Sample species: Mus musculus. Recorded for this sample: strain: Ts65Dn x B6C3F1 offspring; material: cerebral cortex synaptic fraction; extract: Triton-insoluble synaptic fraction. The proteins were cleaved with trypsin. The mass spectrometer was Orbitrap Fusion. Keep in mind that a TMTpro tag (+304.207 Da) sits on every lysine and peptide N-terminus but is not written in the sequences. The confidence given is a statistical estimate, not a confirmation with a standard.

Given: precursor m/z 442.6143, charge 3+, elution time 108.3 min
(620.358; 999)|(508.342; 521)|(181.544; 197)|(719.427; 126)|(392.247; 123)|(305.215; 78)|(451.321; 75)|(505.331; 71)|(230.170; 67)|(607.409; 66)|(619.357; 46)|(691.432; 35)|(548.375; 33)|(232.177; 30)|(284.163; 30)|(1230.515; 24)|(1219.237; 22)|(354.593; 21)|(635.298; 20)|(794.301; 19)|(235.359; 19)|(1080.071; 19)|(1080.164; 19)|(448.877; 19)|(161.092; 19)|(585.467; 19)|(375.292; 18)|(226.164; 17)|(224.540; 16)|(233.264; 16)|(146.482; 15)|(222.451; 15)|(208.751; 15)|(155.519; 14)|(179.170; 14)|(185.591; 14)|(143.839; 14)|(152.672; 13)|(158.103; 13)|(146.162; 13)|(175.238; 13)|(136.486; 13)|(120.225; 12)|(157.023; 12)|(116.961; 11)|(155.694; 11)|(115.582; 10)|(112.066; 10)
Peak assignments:
620.36 → b3
508.34 → y2
719.43 → b4
392.25 → b1
305.22 → intact tag
451.32 → y1
505.33 → b2
607.41 → y3
691.43 → a4
226.16 → y1^2
Proposed peptides:
1) SLDVVGK	confident
Molecular formula: C47[13C]14H106N10[15N]4O17
Calculated monoisotopic mass: 1324.8211 Da
Mass error: -0.1 ppm
Explained intensity: 70%
Backbone bonds with an ion: 6 of 6
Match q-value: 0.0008
Measured neutral mass: 1324.821 Da
Order taken from the database: none